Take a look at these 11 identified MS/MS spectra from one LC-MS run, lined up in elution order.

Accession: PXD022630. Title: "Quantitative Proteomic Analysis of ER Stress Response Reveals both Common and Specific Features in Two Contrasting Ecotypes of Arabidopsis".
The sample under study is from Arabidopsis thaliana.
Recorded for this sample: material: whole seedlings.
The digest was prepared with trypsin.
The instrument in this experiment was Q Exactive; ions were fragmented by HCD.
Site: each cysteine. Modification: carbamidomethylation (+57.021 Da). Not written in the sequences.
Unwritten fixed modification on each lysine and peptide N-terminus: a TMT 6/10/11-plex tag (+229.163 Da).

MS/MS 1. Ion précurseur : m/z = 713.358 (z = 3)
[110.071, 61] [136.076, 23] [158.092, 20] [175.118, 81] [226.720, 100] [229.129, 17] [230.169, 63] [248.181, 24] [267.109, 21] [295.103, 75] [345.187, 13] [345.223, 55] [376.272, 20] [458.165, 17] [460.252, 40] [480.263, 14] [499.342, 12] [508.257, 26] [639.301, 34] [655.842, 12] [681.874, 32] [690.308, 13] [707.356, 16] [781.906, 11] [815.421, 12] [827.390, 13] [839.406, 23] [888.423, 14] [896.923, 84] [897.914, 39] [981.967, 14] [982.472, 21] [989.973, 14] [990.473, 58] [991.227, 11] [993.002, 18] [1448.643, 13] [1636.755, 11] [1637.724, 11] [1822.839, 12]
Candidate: DYMTSSQYKDDVAR selected as M+1
ID confidence: 99%
Also possible: none found
Modifications: only the fixed ones
Molecular formula: C86[13C]8H147N21[15N]2O31S
Share of listed intensity explained: 52%
Bonds covered: 8 of 13
Residues the ladder does not order: T4-S5, S6-K9, V12-A13
Fragment ions: {"y1": 175.118, "y3": 345.223, "y4": 460.252, "y9++": 655.842, "y12++": 815.421, "b1": 345.187, "b2": 508.257, "b3": 639.301, "b5": 827.390, "b9++": 781.906, "b10++": 839.406, "b11++": 896.923, "b13++": 981.967, "y1-NH3": 158.092, "y2-NH3": 229.129, "b11-NH3++": 888.423, "a2": 480.263, "p-NH3+++": 707.356, "Y immonium": 136.076, "tag ion": 230.169, "b13++ M+1": 982.472}

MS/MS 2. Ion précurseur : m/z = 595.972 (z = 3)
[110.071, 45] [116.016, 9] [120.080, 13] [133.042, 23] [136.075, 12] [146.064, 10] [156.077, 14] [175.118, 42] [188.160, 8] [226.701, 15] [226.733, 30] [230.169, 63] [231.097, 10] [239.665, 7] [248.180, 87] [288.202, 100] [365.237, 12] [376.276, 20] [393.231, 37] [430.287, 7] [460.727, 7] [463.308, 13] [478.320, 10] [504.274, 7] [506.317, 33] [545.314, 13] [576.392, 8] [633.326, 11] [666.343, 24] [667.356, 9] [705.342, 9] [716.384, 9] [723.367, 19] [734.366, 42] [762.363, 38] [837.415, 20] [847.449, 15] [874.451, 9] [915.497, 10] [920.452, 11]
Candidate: YICGNTLTETDIR selected as M+1
ID confidence: 99%
Also possible: none found
Modifications: only the fixed ones
Molecular formula: C73[13C]4H126N19[15N]O26S
Share of listed intensity explained: 57%
Bonds covered: 11 of 12
Residues the ladder does not order: T10-D11
Fragment ions: {"y1": 175.118, "y2": 288.202, "y4": 504.274, "y5": 633.326, "y6": 734.366, "y7": 847.449, "b1": 393.231, "b2": 506.317, "b3": 666.343, "b4": 723.367, "b5": 837.415, "b6-H2O": 920.452, "a1": 365.237, "a2": 478.320, "internal-TE": 231.097, "C(cam) immonium": 133.042, "Y immonium": 136.075, "tag ion": 230.169, "b3 M+1": 667.356}

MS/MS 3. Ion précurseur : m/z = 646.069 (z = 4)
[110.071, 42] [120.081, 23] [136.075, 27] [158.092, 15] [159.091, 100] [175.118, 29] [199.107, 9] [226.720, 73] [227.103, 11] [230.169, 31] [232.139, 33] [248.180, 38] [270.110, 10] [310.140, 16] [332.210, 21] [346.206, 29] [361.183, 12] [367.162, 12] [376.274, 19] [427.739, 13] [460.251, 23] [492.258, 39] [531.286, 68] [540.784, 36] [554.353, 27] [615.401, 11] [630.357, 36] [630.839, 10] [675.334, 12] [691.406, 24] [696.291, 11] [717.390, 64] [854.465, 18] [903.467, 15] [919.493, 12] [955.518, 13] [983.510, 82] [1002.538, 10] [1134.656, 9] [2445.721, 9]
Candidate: IGPGHYEPPN[+0.9840]GSQNWSVAVEGR
ID confidence: 90%
Also possible: none found
Modifications: deamidation on N10
Molecular formula: C111[13C]4H170N31[15N]O36
Share of listed intensity explained: 77%
Bonds covered: 14 of 21
Residues the ladder does not order: I1-G4, P9-G11, S12-N14
Fragment ions: {"y1": 175.118, "y2": 232.139, "y3": 361.183, "y4": 460.251, "y5": 531.286, "y6": 630.357, "y7": 717.390, "y8": 903.467, "b4": 554.353, "b5": 691.406, "b5++": 346.206, "b6": 854.465, "b6++": 427.739, "b7": 983.510, "b7++": 492.258, "b8++": 540.784, "b11++": 675.334, "y1-NH3": 158.092, "a7": 955.518, "internal-EP-CO": 199.107, "internal-EP": 227.103, "internal-PN[+0.9840]G": 270.110, "internal-PPN[+0.9840]": 310.140, "internal-PPN[+0.9840]G": 367.162, "H immonium": 110.071, "Y immonium": 136.075, "W immonium": 159.091, "tag ion": 230.169}

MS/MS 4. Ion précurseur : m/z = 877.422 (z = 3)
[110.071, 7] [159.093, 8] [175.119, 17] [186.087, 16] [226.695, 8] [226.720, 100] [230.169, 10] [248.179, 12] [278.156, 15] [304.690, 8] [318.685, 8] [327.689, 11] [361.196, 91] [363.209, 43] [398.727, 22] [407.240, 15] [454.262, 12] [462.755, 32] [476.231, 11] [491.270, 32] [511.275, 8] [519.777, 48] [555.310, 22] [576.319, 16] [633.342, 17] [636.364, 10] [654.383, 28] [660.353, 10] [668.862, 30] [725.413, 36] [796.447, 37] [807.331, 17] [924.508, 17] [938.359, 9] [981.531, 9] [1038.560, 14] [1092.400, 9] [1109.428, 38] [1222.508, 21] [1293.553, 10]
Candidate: SHTVAAQGGINAALGNMSEDDWR selected as M+1
ID confidence: 99%
Also possible: none found
Modifications: only the fixed ones
Molecular formula: C107[13C]4H174N33[15N]O38S
Share of listed intensity explained: 84%
Bonds covered: 18 of 22
Residues the ladder does not order: S1-H2, G15-N16, S18-D20
Fragment ions: {"y1": 175.119, "y2": 361.196, "y3": 476.231, "y6": 807.331, "y7": 938.359, "y9": 1109.428, "y10": 1222.508, "y11": 1293.553, "b2": 454.262, "b3": 555.310, "b3++": 278.156, "b4": 654.383, "b4++": 327.689, "b5": 725.413, "b5++": 363.209, "b6": 796.447, "b6++": 398.727, "b7": 924.508, "b7++": 462.755, "b8": 981.531, "b8++": 491.270, "b9": 1038.560, "b9++": 519.777, "b10++": 576.319, "b11++": 633.342, "b12++": 668.862, "y9-NH3": 1092.400, "b4-H2O": 636.364, "b4-H2O++": 318.685, "b9-NH3++": 511.275, "b12-NH3++": 660.353, "internal-QG": 186.087, "H immonium": 110.071, "W immonium": 159.093, "tag ion": 230.169}

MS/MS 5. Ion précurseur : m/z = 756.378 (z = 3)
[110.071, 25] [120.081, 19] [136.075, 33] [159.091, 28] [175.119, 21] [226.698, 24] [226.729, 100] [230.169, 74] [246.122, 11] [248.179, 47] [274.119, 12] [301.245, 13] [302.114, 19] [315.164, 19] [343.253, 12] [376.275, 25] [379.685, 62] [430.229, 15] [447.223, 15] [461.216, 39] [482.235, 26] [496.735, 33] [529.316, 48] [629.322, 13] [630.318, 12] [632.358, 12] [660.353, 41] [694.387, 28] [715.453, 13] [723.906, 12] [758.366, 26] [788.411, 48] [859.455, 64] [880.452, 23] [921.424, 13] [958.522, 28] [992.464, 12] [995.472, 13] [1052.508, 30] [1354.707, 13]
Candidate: ELGMQAVQQGDADLVSYGR selected as M+1
ID confidence: 95%
Also possible: none found
Modifications: only the fixed ones
Molecular formula: C93[13C]4H157N26[15N]O33S
Share of listed intensity explained: 43%
Bonds covered: 11 of 18
Residues the ladder does not order: E1-G3, A12-D13, L14-V15, S16-G18
Fragment ions: {"y1": 175.119, "y4": 482.235, "y6": 694.387, "y8": 880.452, "y9": 995.472, "y10": 1052.508, "b3": 529.316, "b4": 660.353, "b5": 788.411, "b6": 859.455, "b7": 958.522, "a4": 632.358, "Y immonium": 136.075, "tag ion": 230.169}

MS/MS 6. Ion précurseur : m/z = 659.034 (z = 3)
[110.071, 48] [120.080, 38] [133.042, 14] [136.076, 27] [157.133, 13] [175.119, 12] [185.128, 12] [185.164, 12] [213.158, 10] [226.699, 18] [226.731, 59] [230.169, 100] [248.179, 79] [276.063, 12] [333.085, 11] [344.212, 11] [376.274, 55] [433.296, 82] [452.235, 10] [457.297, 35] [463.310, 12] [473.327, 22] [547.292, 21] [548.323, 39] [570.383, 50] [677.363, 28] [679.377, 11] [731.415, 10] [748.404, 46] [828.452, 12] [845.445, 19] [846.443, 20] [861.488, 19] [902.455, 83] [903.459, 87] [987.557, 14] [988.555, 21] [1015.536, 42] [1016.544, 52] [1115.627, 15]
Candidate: NLICN[+0.9840]GLVLAEDGK
ID confidence: 99%
Also possible: none found
Modifications: deamidation on N5
Molecular formula: C80[13C]8H149N19[15N]2O27S
Share of listed intensity explained: 63%
Bonds covered: 12 of 13
Residues the ladder does not order: C4-N5
Fragment ions: {"y1": 376.274, "y2": 433.296, "y3": 548.323, "y4": 677.363, "y5": 748.404, "y6": 861.488, "b1": 344.212, "b2": 457.297, "b3": 570.383, "b5": 845.445, "b6": 902.455, "b7": 1015.536, "a7": 987.557, "internal-CN[+0.9840]G": 333.085, "C(cam) immonium": 133.042, "tag ion": 230.169, "b5 M+1": 846.443, "b6 M+1": 903.459, "b7 M+1": 1016.544}

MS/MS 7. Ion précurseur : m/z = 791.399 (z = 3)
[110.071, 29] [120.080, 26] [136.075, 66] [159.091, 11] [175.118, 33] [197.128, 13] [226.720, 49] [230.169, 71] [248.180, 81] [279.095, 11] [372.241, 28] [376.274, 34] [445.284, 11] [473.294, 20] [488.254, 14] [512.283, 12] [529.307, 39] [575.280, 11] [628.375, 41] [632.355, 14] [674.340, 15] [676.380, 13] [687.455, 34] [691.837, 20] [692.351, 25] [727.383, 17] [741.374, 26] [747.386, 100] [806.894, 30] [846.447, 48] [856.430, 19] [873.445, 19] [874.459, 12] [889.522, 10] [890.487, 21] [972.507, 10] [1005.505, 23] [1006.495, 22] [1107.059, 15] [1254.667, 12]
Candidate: AAPYDVYDQLDFDVPVGTR selected as M+2
ID confidence: 99%
Also possible: none found
Modifications: only the fixed ones
Molecular formula: C105[13C]4H161N24[15N]O34
Share of listed intensity explained: 54%
Bonds covered: 9 of 18
Residues the ladder does not order: A1-A2, P3-Y4, Y7-L10, F12-D13, P15-T18
Fragment ions: {"y1": 175.118, "y5": 529.307, "y6": 628.375, "y8": 890.487, "y9": 1005.505, "b2": 372.241, "b4": 632.355, "b5": 747.386, "b6": 846.447, "y5-NH3": 512.283, "y8-NH3": 873.445, "internal-VP": 197.128, "internal-YD": 279.095, "F immonium": 120.080, "Y immonium": 136.075, "tag ion": 230.169, "y8-NH3 M+1": 874.459, "y9 M+1": 1006.495}

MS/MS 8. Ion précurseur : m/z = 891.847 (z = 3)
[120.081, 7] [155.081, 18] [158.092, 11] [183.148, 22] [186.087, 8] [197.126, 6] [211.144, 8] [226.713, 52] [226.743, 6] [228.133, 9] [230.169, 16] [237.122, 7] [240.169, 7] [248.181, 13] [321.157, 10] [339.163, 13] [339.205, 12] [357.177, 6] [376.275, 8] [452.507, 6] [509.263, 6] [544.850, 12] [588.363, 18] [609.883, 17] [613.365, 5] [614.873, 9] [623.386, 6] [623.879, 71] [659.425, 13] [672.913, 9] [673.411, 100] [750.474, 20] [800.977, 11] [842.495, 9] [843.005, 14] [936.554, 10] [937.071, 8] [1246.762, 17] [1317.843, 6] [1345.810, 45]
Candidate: YKPIQSAVPGTTLGPIQINAF
ID confidence: 90%
Also possible: none found
Modifications: only the fixed ones
Molecular formula: C119[13C]8H203N27[15N]2O33
Share of listed intensity explained: 74%
Bonds covered: 8 of 20
Cleavage: one end was not made by the enzyme
Residues the ladder does not order: Y1-K2, P3-Q5, P9-T11, T12-G14, P15-N19, A20-F21
Fragment ions: {"y2": 237.122, "b2": 750.474, "b5++": 544.850, "b6++": 588.363, "b7": 1246.762, "b7++": 623.879, "b8": 1345.810, "b8++": 673.411, "b11++": 800.977, "b14++": 936.554, "b7-H2O++": 614.873, "b12-H2O++": 842.495, "b12-NH3++": 843.005, "a8": 1317.843, "internal-PG": 155.081, "internal-NA-CO": 158.092, "internal-PI-CO": 183.148, "internal-NA": 186.087, "internal-VP": 197.126, "internal-PI": 211.144, "internal-IN": 228.133, "internal-PIQ": 339.205, "internal-PGTT": 357.177, "F immonium": 120.081, "tag ion": 230.169, "b14++ M+1": 937.071}

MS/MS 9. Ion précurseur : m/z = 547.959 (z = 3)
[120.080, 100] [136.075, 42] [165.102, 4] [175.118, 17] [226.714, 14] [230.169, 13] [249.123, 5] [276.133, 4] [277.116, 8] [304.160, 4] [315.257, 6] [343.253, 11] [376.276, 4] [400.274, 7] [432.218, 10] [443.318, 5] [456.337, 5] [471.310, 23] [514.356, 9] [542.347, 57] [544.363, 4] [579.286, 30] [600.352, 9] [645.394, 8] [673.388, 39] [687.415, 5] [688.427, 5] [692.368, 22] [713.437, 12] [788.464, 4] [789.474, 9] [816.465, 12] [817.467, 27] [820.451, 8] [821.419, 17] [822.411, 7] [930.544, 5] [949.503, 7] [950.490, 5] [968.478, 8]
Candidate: IGAAMFELFQER selected as M+1
ID confidence: 99%
Also possible: none found
Modifications: only the fixed ones
Molecular formula: C72[13C]4H118N17[15N]O20S
Share of listed intensity explained: 73%
Bonds covered: 11 of 11
Residues the ladder does not order: none
Fragment ions: {"y1": 175.118, "y2": 304.160, "y3": 432.218, "y4": 579.286, "y5": 692.368, "y6": 821.419, "y7": 968.478, "b1": 343.253, "b2": 400.274, "b3": 471.310, "b4": 542.347, "b5": 673.388, "b6": 820.451, "b7": 949.503, "a1": 315.257, "a3": 443.318, "a4": 514.356, "a5": 645.394, "internal-FE-CO": 249.123, "internal-FQ": 276.133, "internal-FE": 277.116, "F immonium": 120.080, "tag ion": 230.169, "y6 M+1": 822.411, "b7 M+1": 950.490}

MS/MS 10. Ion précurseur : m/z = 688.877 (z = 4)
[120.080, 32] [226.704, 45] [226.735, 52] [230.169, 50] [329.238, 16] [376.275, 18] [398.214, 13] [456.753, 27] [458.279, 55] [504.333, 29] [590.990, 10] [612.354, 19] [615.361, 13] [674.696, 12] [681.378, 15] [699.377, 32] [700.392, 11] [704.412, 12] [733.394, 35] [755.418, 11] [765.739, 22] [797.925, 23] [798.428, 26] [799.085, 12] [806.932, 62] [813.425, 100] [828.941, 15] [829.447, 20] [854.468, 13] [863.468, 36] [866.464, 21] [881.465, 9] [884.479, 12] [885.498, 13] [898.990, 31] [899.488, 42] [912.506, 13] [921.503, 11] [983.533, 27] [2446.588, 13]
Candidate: VEPGSNVAIFGLGTVGLAVAEGAK, carrying a calcium ion in place of two protons (+37.947 Da) at an undetermined site
ID confidence: 90%
Also possible: none found
Fragment ions: {"y1": 376.275, "y3": 504.333, "y14++": 755.418, "y15++": 828.941, "y16++": 885.498, "b1": 329.238, "b2": 458.279, "b4": 612.354, "b5": 699.377, "b6": 813.425, "b7": 912.506, "b8": 983.533, "b5-H2O": 681.378, "F immonium": 120.080, "tag ion": 230.169, "b5 M+1": 700.392, "y15++ M+1": 829.447}

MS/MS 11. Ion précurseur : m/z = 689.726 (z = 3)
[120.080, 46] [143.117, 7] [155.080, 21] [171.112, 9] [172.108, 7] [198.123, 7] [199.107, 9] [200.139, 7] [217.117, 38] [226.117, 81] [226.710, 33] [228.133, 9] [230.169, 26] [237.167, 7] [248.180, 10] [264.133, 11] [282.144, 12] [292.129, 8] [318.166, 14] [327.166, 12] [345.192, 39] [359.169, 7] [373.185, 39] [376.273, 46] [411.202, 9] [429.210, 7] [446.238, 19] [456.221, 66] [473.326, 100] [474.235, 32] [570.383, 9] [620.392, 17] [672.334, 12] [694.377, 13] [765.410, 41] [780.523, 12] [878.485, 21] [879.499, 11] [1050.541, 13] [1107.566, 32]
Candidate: FW[+31.9898]VALGDGINLFPK
ID confidence: 85%
Also possible: none found
Modifications: dioxidation on W2
Molecular formula: C94[13C]8H153N19[15N]2O24
Share of listed intensity explained: 40%
Bonds covered: 8 of 13
Residues the ladder does not order: F1-V3, G6-D7, I9-L11
Fragment ions: {"y1": 376.273, "y2": 473.326, "y2++": 237.167, "y3": 620.392, "b3": 694.377, "b4": 765.410, "b5": 878.485, "b7": 1050.541, "b8": 1107.566, "F immonium": 120.080, "tag ion": 230.169, "b5 M+1": 879.499}